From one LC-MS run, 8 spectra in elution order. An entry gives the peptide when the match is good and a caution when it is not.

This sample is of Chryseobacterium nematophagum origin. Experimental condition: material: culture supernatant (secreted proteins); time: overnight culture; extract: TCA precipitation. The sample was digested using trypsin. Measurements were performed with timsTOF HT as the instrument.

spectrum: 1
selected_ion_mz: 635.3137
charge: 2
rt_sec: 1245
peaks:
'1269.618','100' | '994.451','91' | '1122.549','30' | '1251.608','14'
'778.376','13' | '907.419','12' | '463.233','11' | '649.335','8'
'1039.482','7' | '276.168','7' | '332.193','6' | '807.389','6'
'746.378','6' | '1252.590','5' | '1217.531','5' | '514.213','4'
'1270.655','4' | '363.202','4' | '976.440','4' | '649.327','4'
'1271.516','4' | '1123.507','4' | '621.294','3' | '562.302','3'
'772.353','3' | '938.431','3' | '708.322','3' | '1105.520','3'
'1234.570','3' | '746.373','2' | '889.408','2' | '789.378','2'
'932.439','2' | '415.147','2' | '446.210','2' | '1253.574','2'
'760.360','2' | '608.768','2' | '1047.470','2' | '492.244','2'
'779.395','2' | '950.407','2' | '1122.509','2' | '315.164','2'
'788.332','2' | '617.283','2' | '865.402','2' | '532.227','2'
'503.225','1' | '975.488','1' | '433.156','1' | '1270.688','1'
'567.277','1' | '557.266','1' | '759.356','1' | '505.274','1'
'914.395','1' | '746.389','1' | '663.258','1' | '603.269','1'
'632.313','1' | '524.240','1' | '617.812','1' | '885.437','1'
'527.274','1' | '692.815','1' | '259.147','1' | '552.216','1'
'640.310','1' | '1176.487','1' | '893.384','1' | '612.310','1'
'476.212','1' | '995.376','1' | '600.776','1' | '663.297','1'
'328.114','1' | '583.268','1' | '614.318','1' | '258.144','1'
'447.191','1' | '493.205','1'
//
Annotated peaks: y3 = 332.19, y4 = 463.23, y5 = 562.30, y6 = 649.34, y7 = 778.38, y8 = 907.42, y9 = 994.45, y10 = 1122.55, b2 = 276.17, b3 = 363.20, b4 = 492.24, b5 = 621.29, b6 = 708.32, b7 = 807.39, b8 = 938.43, b10 = 1123.51, y2-NH3 = 258.14, y3-NH3 = 315.16, y4-NH3 = 446.21, y6-NH3 = 632.31, y7-H2O = 760.36, y8-H2O = 889.41, y9-H2O = 976.44, b2-NH3 = 259.15, b7-H2O = 789.38, a7 = 779.40, parent = 1269.62, int. SEQ(deam)S = 433.16, int. Q(deam)SVM = 447.19
Shortlist:
#1 FKSEQ(deam)SVMGQK - 99%
Modifications: deamidation on Q5
Formula: C54H88N14O19S
Cleavages seen: 9 of 10

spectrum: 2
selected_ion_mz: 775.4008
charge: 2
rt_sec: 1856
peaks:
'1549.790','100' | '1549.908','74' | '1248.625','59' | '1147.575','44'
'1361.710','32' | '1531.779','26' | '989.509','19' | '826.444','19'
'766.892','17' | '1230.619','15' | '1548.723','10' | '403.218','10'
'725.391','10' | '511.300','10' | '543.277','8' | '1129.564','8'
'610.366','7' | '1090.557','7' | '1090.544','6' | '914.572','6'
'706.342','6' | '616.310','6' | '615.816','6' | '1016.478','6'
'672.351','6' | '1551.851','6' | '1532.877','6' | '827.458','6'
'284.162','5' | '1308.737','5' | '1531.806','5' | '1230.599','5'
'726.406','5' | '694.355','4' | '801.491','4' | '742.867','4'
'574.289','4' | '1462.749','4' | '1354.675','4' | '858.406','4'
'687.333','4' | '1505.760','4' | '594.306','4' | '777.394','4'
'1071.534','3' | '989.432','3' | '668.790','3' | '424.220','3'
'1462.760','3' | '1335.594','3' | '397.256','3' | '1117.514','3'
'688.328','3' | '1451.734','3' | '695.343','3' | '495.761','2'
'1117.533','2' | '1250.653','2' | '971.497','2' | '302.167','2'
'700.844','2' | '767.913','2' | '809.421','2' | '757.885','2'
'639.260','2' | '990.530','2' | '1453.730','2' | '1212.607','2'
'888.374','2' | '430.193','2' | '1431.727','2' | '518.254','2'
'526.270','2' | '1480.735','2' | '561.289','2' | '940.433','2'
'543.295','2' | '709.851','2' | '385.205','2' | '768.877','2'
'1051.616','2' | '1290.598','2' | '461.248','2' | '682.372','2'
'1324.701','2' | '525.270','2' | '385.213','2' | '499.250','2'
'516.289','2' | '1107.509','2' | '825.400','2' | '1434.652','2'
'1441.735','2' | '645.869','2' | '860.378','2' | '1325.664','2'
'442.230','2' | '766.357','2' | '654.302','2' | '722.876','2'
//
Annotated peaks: y3 = 397.26, y4 = 511.30, y5 = 610.37, y6 = 725.39, y7 = 826.44, y8 = 989.51, y9 = 1090.56, y10 = 1147.58, y10²⁺ = 574.29, y11 = 1248.63, y12 = 1361.71, y13 = 1462.75, b3 = 302.17, b4 = 403.22, b6 = 561.29, b8 = 825.40, b9 = 940.43, b12 = 1290.60, b13²⁺ = 709.85, y7-NH3 = 809.42, y8-H2O = 971.50, y10-H2O = 1129.56, y11-H2O = 1230.62, y11-H2O²⁺ = 615.82, y12-H2O²⁺ = 672.35, y13-H2O²⁺ = 722.88, b3-H2O = 284.16, b4-H2O = 385.21, b5-H2O = 442.23, b6-H2O = 543.28, b7-H2O = 706.34, b13-H2O²⁺ = 700.84, parent-NH3²⁺ = 766.89, parent = 1549.79, int. TDVN = 430.19
Shortlist:
#1 STITGTYTDVNHKL - 99%
Modifications: none
Formula: C67H108N18O24
Cleavages seen: 13 of 13
Cleavage: one end was not made by the enzyme

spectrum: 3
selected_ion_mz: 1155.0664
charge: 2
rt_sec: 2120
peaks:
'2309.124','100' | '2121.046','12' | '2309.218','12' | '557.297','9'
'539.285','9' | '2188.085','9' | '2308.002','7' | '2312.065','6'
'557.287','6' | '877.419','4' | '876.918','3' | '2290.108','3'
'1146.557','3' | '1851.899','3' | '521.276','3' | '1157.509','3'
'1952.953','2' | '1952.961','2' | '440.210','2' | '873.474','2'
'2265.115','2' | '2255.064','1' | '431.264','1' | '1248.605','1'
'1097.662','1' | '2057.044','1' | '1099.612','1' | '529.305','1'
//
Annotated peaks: y4 = 431.26, y8 = 873.47, y17²⁺ = 876.92, y18 = 1851.90, y19 = 1952.95, y21 = 2121.05, b6 = 557.30, y21-CH4SO = 2057.04, b5-H2O = 440.21, b6-H2O = 539.29, parent-NH3²⁺ = 1146.56, parent = 2309.12, y17²⁺ iso1 = 877.42
Shortlist:
#1 TSPATVPTM(ox)GTSTSTAEQ(deam)IVQGK - 75%
#2 TSPATVPTM(ox)GTSTSTAEQIVQ(deam)GK - 5%
These differ only in where the modification sits.
Organism: Chryseobacterium nematophagum

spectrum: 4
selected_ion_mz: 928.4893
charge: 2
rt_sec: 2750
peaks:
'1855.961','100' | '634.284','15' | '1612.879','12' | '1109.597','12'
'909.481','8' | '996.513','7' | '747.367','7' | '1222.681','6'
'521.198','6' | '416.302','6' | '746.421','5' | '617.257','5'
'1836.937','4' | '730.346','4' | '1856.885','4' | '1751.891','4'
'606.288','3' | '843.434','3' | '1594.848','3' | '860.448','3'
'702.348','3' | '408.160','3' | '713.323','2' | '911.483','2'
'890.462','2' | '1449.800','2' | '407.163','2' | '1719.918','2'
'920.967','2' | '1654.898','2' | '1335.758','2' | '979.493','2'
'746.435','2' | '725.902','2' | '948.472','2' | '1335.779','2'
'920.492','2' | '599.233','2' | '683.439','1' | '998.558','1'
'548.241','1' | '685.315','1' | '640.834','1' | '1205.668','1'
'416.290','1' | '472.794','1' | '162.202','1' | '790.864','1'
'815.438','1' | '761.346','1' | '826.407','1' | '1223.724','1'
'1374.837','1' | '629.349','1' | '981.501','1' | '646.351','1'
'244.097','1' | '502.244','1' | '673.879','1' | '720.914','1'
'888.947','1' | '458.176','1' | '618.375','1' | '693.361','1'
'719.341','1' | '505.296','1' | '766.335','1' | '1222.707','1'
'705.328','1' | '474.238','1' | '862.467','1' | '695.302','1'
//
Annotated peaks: y3 = 416.30, y6 = 746.42, y7 = 909.48, y8 = 996.51, y9 = 1109.60, y10 = 1222.68, y11 = 1335.76, y12 = 1449.80, y13 = 1612.88, b2 = 244.10, b3 = 407.16, b4 = 521.20, b5 = 634.28, b6 = 747.37, b7 = 860.45, y8-NH3 = 979.49, y10-NH3 = 1205.67, y13-H2O = 1594.85, y14-H2O²⁺ = 862.47, b5-NH3 = 617.26, b6-NH3 = 730.35, b7-NH3 = 843.43, a5 = 606.29, parent = 1855.96
Shortlist:
#1 NQ(deam)YNILLSYTNDIRK - 50%
#2 N(deam)QYNLLLSYTNDIRK - 35%
#3 N(deam)QYNILLSYTNDIRK - 10%

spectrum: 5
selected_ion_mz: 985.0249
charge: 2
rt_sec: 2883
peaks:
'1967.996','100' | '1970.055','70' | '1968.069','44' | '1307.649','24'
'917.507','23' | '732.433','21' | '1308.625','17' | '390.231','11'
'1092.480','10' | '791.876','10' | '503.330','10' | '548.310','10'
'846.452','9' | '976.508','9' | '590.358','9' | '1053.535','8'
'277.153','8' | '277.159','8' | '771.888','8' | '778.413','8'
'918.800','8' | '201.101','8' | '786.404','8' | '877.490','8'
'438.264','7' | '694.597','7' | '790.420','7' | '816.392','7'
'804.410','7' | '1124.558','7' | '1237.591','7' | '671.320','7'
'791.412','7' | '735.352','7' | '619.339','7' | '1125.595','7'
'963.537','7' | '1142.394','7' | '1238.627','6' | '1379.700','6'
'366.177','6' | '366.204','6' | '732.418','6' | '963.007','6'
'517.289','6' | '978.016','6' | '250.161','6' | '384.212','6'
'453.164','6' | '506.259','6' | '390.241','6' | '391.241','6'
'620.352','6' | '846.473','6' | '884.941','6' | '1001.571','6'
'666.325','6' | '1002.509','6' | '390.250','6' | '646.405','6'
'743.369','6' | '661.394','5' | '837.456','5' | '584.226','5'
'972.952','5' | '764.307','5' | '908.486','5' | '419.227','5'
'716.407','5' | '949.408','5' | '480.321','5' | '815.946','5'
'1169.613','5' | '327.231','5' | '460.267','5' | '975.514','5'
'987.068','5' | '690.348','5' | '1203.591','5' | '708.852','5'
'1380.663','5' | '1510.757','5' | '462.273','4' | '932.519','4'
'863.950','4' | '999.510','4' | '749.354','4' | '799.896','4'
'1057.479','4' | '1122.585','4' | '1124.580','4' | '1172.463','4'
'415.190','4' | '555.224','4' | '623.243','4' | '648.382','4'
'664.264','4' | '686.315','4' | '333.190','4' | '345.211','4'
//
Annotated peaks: nothing assigned
Shortlist: no confident match

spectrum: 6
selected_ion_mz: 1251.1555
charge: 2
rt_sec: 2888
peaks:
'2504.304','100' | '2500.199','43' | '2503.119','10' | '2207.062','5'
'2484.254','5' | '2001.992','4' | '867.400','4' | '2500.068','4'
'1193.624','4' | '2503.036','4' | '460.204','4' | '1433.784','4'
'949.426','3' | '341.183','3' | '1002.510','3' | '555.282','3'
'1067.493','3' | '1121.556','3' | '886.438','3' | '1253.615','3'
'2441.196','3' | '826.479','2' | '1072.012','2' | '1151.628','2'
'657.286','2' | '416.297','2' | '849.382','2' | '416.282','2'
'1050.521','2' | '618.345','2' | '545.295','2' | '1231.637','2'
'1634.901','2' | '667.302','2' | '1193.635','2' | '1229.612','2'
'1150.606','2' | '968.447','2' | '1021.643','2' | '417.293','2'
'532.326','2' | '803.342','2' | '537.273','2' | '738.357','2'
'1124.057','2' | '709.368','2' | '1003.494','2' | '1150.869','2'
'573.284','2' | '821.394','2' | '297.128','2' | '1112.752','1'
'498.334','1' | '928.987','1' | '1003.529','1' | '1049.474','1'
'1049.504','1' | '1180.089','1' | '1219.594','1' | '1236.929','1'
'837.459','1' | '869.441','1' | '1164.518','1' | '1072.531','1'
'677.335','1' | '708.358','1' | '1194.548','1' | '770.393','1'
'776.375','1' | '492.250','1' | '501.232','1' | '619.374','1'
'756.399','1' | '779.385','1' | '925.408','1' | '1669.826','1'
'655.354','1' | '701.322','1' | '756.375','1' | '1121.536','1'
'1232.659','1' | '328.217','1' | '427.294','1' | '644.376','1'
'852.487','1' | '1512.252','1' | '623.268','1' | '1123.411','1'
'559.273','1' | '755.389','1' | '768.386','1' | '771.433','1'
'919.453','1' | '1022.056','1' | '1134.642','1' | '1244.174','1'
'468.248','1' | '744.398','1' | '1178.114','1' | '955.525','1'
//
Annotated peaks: nothing assigned
Shortlist: unidentified

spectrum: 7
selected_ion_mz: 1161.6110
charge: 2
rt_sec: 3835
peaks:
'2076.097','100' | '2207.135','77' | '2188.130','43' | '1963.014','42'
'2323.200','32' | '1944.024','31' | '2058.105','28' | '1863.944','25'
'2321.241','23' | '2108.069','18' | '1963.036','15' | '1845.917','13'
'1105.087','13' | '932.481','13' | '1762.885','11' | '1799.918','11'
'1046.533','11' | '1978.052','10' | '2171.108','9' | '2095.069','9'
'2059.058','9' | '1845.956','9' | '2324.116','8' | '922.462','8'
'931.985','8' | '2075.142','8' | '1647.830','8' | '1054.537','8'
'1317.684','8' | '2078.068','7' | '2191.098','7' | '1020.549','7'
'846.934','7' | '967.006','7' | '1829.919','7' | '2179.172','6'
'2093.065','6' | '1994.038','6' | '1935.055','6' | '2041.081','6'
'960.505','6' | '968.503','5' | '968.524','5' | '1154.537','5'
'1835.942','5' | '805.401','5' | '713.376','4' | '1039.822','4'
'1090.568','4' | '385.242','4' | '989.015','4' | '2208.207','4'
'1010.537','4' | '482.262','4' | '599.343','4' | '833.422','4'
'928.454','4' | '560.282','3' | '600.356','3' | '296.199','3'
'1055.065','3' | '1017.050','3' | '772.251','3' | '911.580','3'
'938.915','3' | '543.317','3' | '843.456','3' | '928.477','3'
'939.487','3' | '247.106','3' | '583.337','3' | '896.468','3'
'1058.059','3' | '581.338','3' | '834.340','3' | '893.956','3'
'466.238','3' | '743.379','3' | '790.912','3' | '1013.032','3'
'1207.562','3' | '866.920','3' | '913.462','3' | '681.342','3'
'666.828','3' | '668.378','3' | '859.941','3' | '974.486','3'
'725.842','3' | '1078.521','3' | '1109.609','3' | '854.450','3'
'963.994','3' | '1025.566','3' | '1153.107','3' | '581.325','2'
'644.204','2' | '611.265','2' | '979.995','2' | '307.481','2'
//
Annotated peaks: y9 = 1010.54, y15²⁺ = 805.40, b4 = 385.24, b6 = 599.34, b7 = 713.38, b9 = 928.48, b17 = 1762.89, b18 = 1863.94, b18²⁺ = 932.48, b19 = 1963.01, b20 = 2076.10, b21 = 2207.14, b3-H2O = 296.20, b5-H2O = 482.26, b6-H2O = 581.33, b18-H2O = 1845.92, b20-H2O = 2058.11, b20-NH3 = 2059.06, a18 = 1835.94, parent-NH3²⁺ = 1153.11
Shortlist:
#1 VTIADVNQSN(deam)GVIHVVDTVLMP - 70%

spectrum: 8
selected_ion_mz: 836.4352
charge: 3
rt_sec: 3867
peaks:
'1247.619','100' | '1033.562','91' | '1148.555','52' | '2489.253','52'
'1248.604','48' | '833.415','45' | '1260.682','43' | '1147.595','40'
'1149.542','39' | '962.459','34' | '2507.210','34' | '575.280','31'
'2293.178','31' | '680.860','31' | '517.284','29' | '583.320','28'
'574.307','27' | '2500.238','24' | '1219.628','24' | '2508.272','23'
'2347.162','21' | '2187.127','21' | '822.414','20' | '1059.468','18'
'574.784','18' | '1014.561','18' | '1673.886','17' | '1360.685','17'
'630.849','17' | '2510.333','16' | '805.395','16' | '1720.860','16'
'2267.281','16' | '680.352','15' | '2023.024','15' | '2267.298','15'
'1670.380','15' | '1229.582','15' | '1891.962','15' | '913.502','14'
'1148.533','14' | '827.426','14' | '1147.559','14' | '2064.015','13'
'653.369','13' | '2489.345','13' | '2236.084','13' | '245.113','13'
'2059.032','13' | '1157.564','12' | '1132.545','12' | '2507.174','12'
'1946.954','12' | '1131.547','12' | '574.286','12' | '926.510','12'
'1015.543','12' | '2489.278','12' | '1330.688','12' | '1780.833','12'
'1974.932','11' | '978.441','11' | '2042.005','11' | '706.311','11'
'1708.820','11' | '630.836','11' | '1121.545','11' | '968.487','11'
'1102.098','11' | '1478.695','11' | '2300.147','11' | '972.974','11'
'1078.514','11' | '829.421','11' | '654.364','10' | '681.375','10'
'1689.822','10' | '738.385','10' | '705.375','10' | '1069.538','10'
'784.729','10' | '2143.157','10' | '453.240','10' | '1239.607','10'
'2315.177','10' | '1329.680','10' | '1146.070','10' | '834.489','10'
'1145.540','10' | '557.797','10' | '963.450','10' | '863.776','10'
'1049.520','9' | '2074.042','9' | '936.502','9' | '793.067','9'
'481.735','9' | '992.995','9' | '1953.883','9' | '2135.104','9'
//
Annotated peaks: y8 = 936.50, y9 = 1033.56, y9²⁺ = 517.28, y10 = 1147.60, y10²⁺ = 574.31, y11 = 1260.68, y11²⁺ = 630.85, b8 = 833.42, b9 = 962.46, b9²⁺ = 481.74, b10 = 1148.53, b11 = 1247.62, b12 = 1360.69, b12²⁺ = 680.86, y7-H2O = 805.40, y9-H2O = 1015.54, y14-NH3²⁺ = 829.42, b11-H2O = 1229.58, b20-H2O²⁺ = 1121.55
Shortlist:
#1 SAFDKNGIQ(deam)WVINPLDEFALTK - 85%
#2 SAFDKN(deam)GIQWVINPLDEFALTK - 5%
These differ only in where the modification sits.
Modifications: deamidation on Q9
Formula: C116H175N27O35
Cleavages seen: 7 of 21
Organism: Chryseobacterium nematophagum